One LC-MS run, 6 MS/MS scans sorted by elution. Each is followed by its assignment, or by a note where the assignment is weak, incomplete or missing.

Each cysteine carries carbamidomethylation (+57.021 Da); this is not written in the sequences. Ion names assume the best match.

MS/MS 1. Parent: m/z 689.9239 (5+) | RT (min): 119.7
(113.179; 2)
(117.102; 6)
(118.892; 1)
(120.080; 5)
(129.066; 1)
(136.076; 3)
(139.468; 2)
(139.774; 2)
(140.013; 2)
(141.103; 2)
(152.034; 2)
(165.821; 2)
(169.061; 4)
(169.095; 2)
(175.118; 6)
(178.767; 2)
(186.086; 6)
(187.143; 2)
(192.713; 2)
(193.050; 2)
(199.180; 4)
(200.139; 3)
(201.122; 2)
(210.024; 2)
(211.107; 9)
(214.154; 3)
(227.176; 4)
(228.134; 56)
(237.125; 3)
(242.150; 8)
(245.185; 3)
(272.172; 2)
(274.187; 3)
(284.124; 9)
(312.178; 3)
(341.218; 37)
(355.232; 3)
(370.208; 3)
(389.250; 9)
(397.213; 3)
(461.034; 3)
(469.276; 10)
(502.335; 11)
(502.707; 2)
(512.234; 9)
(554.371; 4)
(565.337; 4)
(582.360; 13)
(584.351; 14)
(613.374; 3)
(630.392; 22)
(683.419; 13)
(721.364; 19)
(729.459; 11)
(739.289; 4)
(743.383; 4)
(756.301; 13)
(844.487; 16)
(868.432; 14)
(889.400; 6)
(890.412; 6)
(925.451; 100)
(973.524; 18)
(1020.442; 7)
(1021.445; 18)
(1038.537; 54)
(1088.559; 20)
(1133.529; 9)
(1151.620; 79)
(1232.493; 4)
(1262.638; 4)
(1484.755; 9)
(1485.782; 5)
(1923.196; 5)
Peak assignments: no assignments
Peptide candidates: no confident match
Precursor neutral mass: 3444.583 Da
A peptide near this m/z would explain some peaks: VQLQIPADLDEDVQLTLR, 3+, precursor 689.38. Ions: y1 175.118, b2 228.134, b3 341.218, y3 389.250, b4 469.276, y4 502.335, b5 582.360, y5 630.392, y6 729.459, y7 844.487, y8 973.524, y9 1088.559, y13 1484.755

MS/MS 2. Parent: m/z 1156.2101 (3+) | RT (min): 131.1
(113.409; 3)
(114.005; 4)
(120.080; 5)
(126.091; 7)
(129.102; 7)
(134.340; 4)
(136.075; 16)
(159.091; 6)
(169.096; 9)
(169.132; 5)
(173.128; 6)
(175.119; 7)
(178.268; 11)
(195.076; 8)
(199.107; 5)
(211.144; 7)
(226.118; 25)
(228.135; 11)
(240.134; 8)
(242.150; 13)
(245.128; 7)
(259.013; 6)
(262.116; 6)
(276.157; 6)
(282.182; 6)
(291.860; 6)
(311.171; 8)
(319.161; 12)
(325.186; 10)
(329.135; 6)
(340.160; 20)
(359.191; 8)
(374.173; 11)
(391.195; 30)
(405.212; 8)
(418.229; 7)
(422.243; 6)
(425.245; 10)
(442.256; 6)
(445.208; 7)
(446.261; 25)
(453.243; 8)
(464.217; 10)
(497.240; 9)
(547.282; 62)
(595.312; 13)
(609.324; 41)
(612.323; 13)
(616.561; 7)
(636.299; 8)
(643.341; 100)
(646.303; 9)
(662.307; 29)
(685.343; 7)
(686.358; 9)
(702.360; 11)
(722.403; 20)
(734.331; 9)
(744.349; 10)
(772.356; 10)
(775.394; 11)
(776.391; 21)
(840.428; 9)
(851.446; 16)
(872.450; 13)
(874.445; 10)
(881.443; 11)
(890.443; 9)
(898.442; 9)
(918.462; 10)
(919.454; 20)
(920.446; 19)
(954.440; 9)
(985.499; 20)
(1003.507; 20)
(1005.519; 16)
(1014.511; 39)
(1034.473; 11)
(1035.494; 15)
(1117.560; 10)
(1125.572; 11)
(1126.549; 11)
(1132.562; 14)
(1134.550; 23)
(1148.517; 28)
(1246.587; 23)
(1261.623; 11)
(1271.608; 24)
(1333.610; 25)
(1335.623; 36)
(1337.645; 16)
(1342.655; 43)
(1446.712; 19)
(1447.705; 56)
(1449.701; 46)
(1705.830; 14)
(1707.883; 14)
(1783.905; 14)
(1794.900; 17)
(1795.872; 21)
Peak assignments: no assignments
Peptide candidates: not identified
Precursor neutral mass: 3465.608 Da

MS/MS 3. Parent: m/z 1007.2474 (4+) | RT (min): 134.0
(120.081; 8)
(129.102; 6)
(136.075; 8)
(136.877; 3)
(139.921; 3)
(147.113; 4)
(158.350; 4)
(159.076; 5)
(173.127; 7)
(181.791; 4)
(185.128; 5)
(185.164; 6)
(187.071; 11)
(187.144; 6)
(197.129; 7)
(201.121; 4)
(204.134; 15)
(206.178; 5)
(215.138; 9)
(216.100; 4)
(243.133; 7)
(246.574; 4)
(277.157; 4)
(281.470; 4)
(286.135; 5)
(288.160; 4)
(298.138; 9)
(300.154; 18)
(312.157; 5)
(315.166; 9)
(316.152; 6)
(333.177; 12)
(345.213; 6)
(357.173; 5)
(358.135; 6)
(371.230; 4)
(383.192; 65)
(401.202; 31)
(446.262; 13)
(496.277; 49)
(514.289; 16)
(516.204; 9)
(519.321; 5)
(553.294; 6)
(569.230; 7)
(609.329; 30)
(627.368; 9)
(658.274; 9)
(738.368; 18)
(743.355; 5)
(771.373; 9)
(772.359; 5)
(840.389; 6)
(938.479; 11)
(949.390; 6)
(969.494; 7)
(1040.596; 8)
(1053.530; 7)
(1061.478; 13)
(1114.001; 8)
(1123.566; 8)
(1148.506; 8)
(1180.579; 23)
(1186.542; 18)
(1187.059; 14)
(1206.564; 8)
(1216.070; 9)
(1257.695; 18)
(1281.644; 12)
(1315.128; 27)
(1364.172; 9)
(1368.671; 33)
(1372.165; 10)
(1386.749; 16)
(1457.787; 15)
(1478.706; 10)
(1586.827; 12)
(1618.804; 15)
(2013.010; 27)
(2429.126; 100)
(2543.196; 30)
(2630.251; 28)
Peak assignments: no assignments
Peptide candidates: none found
Precursor neutral mass: 4024.960 Da

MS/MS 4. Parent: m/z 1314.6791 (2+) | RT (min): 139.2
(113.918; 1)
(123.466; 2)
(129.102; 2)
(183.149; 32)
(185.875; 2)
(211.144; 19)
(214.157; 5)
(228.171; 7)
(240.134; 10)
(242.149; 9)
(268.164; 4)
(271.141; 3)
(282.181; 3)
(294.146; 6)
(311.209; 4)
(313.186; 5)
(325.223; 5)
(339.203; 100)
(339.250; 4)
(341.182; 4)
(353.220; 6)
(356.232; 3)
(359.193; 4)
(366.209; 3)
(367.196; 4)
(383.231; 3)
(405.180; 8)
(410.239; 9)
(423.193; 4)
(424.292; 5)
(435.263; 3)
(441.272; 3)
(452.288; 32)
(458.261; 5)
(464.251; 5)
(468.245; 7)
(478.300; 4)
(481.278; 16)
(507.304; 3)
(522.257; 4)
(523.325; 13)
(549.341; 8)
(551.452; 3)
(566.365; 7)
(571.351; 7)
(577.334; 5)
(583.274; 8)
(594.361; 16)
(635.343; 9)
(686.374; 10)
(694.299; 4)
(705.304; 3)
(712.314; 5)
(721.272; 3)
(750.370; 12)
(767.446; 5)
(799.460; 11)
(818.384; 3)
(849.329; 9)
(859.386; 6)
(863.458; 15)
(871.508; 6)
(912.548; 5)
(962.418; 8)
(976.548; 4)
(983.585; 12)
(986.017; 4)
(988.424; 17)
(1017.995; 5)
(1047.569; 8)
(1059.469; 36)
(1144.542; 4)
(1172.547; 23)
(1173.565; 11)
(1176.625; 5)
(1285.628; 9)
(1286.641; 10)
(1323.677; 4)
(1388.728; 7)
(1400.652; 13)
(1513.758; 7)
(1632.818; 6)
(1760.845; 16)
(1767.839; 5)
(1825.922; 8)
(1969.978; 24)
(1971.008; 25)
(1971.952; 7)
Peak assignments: no assignments
Peptide candidates: no confident match
Precursor neutral mass: 2627.344 Da

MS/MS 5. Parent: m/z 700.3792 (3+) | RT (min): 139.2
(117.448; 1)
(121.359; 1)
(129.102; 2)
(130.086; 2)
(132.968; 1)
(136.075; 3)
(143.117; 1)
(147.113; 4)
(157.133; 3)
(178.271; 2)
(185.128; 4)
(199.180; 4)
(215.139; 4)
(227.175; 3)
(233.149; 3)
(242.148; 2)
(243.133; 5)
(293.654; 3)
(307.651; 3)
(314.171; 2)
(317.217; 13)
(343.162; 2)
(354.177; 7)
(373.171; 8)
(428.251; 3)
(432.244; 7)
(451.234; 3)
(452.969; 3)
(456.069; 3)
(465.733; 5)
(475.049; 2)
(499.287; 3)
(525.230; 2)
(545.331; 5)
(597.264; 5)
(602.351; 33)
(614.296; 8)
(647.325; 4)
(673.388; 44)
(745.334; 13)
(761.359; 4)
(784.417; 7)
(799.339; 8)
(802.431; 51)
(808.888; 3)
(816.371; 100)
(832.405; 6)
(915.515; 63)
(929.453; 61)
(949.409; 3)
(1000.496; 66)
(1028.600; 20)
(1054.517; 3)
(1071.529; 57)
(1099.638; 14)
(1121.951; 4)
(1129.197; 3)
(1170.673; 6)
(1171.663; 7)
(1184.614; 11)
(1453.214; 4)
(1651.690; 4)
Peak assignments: no assignments
Peptide candidates: not identified
Precursor neutral mass: 2098.116 Da

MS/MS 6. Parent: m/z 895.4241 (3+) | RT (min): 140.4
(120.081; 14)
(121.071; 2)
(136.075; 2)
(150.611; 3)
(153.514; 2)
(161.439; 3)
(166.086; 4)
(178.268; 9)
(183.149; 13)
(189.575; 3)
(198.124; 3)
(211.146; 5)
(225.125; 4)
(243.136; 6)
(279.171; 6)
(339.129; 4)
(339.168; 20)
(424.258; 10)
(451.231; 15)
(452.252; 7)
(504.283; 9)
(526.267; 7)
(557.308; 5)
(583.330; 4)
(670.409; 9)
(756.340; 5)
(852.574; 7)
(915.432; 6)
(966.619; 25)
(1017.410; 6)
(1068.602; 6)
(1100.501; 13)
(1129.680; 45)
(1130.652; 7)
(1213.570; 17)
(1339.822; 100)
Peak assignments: no assignments
Peptide candidates: unidentified
Precursor neutral mass: 2683.250 Da

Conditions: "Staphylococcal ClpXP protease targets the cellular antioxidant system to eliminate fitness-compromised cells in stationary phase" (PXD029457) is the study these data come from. Taxon: Staphylococcus aureus. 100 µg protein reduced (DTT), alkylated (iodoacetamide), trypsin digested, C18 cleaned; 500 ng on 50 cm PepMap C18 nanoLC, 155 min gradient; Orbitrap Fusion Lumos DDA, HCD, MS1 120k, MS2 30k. Enzyme used for proteolysis: trypsin. Instrument of acquisition: Orbitrap Fusion Lumos.